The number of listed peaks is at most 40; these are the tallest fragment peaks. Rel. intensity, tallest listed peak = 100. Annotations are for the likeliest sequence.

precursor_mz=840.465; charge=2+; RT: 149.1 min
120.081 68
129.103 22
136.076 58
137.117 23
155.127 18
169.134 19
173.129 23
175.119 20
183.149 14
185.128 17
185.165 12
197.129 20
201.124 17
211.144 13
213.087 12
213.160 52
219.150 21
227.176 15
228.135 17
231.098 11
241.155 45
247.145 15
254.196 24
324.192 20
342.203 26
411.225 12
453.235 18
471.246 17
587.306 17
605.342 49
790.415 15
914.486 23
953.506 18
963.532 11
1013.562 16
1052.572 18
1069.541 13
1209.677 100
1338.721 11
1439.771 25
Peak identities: [(175.119, "y1 +R"), (587.306, "y4 +FHQ"), (914.486, "y7 +DLV"), (1013.562, "y8 +V"), (1209.677, "y10 +PV"), (605.342, "y10²⁺"), (1338.721, "y11 +E"), (1439.771, "y12 +T"), (241.155, "b2 +[+26.0157]-TL"), (342.203, "b3 +T"), (471.246, "b4 +E"), (324.192, "b3-H2O"), (453.235, "b4-H2O"), (213.160, "a2"), (169.134, "internal PV-CO"), (197.129, "internal PV"), (213.087, "internal TE-H2O"), (219.150, "internal VF-CO"), (231.098, "internal TE"), (247.145, "internal VF"), (411.225, "internal PVVD"), (120.081, "immonium F")]
Suggested sequence: [+26.0157]-TLTEPVVDLVFHQR [moderate, 75%]

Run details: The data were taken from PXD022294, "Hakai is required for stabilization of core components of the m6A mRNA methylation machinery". Species: Drosophila melanogaster. Sample conditions: strain: S2R+; material: cells; silac mix: Hakai knockdown (heavy) vs lacZ control knockdown (light), forward. Enzyme: trypsin. Acquisition details: instrument Q Exactive Plus, fragmentation HCD.